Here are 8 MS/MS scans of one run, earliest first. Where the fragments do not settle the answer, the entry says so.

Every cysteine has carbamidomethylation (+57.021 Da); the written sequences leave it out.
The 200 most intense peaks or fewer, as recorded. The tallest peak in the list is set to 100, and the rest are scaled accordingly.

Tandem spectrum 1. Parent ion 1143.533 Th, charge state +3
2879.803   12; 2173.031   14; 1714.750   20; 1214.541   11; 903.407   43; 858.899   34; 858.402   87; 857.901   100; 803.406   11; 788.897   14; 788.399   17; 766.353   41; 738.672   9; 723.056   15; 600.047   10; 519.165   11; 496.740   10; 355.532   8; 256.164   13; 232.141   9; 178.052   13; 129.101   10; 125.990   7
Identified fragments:
mz,ion
857.901,y13++
1714.750,b15
858.402,y13++ 13C
858.899,y13++ 13C2
Likeliest peptide: EQDPLDQLTGLDELM(+15.99)PQREETQWERAER
Match probability: 60%
Other possibilities: n/a

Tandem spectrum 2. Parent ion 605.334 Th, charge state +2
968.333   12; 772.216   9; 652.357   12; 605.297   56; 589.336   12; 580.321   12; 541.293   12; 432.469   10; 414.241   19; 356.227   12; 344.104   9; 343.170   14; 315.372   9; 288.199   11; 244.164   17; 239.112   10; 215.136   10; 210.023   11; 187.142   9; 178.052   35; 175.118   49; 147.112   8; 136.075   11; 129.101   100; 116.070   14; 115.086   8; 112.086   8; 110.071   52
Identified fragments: none made
Likeliest peptide: none found

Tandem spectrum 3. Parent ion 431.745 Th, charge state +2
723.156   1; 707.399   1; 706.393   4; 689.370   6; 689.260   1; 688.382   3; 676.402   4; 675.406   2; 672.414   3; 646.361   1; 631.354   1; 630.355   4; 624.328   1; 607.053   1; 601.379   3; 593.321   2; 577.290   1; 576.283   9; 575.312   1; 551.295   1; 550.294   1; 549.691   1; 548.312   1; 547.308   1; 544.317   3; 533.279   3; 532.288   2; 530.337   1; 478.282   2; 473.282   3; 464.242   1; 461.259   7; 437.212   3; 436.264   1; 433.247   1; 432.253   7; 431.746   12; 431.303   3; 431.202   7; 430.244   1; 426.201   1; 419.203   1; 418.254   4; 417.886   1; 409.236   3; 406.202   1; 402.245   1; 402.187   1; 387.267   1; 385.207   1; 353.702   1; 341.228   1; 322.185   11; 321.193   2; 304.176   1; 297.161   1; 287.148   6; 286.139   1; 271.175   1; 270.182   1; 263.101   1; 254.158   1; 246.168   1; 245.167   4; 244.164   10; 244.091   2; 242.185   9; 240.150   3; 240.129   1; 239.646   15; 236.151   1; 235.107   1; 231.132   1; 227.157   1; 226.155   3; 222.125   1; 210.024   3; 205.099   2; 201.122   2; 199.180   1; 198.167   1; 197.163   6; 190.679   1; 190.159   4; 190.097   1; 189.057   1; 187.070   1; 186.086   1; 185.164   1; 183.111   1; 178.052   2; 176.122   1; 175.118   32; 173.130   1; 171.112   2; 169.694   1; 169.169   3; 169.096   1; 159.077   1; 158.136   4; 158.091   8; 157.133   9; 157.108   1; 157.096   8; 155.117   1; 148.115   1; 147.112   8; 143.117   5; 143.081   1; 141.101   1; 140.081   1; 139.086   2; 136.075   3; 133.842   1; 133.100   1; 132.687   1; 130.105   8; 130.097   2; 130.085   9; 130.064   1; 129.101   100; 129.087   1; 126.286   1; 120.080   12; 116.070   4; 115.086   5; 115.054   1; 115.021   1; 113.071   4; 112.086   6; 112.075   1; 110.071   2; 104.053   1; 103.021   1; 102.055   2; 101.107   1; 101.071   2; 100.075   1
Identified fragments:
mz,ion
175.118,y1
322.185,y2
478.282,y3
593.321,y4
297.161,y4++
706.393,y5
353.702,y5++
157.096,b2
270.182,b3
385.207,b4
688.382,b6
157.108,y1-H2O
158.091,y1-NH3
304.176,y2-H2O
461.259,y3-NH3
575.312,y4-H2O
576.283,y4-NH3
689.370,y5-NH3
139.086,b2-H2O
129.101,a2
242.185,a3
431.746,precursor++
419.203,internal-DRF
532.288,internal-IDRF
112.086,imm. R-NH3
120.080,imm. F
176.122,y1 13C
577.290,y4-NH3 13C
707.399,y5 13C
Likeliest peptide: GVIDRFR
Match probability: 60%
Other possibilities: n/a

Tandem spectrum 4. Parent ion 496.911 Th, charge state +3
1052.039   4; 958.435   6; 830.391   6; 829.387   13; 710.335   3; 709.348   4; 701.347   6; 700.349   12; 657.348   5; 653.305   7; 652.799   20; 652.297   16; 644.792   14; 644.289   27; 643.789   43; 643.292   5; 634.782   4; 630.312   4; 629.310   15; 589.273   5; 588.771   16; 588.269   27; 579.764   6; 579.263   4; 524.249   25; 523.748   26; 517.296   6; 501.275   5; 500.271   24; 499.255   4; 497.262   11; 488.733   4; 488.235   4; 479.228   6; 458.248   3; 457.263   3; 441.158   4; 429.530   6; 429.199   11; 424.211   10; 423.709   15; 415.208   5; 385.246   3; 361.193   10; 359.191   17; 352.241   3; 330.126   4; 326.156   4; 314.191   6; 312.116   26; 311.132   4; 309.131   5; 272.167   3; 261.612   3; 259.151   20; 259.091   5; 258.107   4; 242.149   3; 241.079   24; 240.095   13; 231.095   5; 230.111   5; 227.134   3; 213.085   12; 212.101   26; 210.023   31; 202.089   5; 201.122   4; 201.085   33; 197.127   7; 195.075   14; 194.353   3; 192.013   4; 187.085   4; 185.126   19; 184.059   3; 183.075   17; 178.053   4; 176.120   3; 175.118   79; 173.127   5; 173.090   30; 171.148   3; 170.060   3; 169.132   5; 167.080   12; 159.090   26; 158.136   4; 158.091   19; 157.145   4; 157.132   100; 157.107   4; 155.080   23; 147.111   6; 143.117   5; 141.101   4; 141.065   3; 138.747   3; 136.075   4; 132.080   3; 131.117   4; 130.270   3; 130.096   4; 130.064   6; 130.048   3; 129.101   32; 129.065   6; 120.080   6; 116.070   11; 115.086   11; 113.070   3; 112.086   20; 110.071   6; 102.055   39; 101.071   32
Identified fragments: none made
Likeliest peptide: unknown

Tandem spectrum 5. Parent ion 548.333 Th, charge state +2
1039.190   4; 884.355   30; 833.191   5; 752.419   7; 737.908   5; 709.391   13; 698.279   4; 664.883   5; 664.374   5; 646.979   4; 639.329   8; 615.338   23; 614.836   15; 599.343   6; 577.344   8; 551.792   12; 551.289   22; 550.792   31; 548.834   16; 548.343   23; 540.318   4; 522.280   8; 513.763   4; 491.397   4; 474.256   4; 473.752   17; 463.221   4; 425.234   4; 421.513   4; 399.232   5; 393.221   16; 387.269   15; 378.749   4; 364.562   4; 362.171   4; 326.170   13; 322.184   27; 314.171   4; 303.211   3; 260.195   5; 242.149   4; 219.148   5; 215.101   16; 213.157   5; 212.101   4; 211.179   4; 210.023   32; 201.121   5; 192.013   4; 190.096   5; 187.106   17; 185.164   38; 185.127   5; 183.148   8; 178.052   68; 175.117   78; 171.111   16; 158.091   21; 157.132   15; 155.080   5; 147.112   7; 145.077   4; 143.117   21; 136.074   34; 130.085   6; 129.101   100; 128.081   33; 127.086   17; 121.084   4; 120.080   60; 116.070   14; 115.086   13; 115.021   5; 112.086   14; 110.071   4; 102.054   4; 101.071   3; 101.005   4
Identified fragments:
mz,ion
175.117,y1
387.269,y3
599.343,y5
171.111,b2
242.149,b3
709.391,b7
158.091,y1-NH3
577.344,b6-NH3
143.117,a2
112.086,imm. R-NH3
Likeliest peptide: VAAVRPDLVR
Match probability: 50%
Other possibilities: n/a

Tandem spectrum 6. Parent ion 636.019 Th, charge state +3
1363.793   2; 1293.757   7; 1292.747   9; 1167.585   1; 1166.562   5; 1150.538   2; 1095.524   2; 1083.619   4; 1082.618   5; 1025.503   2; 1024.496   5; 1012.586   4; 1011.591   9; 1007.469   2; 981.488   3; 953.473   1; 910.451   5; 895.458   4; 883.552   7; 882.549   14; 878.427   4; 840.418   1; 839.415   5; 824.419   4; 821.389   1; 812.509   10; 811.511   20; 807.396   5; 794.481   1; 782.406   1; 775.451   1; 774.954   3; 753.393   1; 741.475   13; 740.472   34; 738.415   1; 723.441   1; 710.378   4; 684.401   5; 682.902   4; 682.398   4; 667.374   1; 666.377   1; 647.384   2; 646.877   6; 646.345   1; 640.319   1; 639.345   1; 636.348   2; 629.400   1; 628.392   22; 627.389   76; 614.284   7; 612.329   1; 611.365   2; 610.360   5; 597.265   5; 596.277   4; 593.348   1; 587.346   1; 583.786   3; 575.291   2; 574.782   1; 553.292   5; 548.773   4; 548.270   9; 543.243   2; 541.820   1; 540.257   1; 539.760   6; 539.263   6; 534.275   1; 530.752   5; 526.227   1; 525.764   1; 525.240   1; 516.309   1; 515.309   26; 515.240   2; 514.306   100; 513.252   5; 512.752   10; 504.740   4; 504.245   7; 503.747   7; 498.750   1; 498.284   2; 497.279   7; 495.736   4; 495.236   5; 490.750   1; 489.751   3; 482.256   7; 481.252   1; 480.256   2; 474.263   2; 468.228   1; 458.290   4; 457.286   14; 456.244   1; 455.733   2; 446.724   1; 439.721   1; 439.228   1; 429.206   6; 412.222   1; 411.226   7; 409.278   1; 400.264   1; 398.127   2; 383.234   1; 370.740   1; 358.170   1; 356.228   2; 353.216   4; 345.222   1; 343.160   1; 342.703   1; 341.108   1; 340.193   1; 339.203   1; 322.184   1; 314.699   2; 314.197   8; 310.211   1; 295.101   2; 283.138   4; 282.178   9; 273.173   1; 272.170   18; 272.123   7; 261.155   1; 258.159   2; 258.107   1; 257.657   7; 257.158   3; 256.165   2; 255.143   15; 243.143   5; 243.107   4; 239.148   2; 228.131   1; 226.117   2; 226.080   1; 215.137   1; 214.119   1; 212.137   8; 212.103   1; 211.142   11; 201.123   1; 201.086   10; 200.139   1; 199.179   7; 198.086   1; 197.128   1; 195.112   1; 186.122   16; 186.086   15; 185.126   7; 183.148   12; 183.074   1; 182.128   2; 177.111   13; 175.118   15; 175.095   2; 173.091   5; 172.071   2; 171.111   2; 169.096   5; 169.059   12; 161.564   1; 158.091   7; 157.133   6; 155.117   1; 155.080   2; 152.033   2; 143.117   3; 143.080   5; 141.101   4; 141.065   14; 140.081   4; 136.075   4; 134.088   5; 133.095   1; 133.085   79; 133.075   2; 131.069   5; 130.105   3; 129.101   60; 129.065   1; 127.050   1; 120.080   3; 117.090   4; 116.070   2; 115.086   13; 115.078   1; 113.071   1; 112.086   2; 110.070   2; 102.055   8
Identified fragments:
mz,ion
175.118,y1
272.170,y2
400.264,y3
457.286,y4
514.306,y5
257.657,y5++
627.389,y6
314.197,y6++
740.472,y7
370.740,y7++
811.511,y8
882.549,y9
1011.591,y10
1082.618,y11
541.820,y11++
1292.747,y13
646.877,y13++
1363.793,y14
682.398,y14++
774.954,y16++
186.086,b2
243.107,b3
412.222,b9++
753.393,b17++
255.143,y2-NH3
383.234,y3-NH3
497.279,y5-NH3
610.360,y6-NH3
723.441,y7-NH3
794.481,y8-NH3
169.059,b2-NH3
226.080,b3-NH3
525.240,b6-NH3
596.277,b7-NH3
439.228,b10-NH3++
503.747,b11-NH3++
539.263,b12-NH3++
574.782,b13-NH3++
158.091,a2
115.086,internal-AA-CO
141.101,internal-AP-CO
143.080,internal-AA
143.117,internal-LG-CO
157.133,internal-LA-CO
169.096,internal-AP
171.111,internal-LG
172.071,internal-NG
173.091,internal-AE-CO
183.074,internal-AE-H2O
183.148,internal-PL-CO
185.126,internal-LA
186.122,internal-GK
200.139,internal-KA
201.086,internal-AE
211.142,internal-PL
228.131,internal-LGG
243.143,internal-GGK
256.165,internal-AAL
257.158,internal-GKA
272.123,internal-AEA
282.178,internal-APL
340.193,internal-GGKP
343.160,internal-AEAA
353.216,internal-APLA
356.228,internal-LGGK
482.256,internal-PLAEA
553.292,internal-PLAEAA
102.055,imm. E
112.086,imm. R-NH3
258.159,y5++ 13C
273.173,y2 13C
314.699,y6++ 13C
458.290,y4 13C
498.284,y5-NH3 13C
504.245,b11-NH3++ 13C
515.309,y5 13C
516.309,y5 13C2
611.365,y6-NH3 13C
628.392,y6 13C
629.400,y6 13C2
647.384,y13++ 13C
682.902,y14++ 13C
741.475,y7 13C
775.451,y16++ 13C
812.509,y8 13C
883.552,y9 13C
1012.586,y10 13C
1083.619,y11 13C
1293.757,y13 13C
Likeliest peptide: ANGNGKAPLAEAALLGGKPR as its M+1 isotope
Match probability: 90%
Other possibilities: n/a

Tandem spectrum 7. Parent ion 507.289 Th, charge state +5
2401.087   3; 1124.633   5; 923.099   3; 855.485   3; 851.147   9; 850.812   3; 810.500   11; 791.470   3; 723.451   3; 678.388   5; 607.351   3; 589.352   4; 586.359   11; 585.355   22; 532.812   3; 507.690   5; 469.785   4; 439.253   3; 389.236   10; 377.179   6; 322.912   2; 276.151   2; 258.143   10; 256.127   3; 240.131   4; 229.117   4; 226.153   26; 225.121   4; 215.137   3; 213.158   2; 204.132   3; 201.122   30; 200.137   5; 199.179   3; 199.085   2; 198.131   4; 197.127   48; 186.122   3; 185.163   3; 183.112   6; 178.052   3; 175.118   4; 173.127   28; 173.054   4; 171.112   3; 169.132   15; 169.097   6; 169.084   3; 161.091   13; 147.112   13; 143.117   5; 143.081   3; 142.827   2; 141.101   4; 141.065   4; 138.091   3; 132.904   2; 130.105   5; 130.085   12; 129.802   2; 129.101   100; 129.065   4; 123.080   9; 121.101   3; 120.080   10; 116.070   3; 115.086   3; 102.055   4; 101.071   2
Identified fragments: none made
Likeliest peptide: unknown

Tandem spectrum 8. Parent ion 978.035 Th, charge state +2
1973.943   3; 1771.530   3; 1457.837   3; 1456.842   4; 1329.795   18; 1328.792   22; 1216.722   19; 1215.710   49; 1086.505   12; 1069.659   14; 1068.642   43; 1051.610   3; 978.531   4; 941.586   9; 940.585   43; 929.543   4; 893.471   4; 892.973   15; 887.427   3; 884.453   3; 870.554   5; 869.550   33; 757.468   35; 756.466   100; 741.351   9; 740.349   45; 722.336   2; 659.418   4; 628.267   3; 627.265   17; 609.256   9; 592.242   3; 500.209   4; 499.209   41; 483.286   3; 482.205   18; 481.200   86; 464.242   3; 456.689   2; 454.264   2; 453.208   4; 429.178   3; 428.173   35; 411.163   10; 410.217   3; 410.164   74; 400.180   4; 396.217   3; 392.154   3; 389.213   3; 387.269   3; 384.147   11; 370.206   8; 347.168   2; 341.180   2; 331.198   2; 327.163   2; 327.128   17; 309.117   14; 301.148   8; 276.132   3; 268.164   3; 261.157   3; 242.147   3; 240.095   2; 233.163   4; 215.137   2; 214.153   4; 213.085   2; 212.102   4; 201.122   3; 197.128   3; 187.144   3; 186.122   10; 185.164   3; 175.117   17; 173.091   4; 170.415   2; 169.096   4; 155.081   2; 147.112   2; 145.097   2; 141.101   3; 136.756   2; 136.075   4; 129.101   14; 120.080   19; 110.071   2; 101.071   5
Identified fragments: none made
Likeliest peptide: unidentified

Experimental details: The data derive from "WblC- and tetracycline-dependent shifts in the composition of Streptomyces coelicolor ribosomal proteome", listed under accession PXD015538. The specimen is from Streptomyces coelicolor A3(2). enzyme=trypsin. Which instrument and fragmentation? Q Exactive and HCD.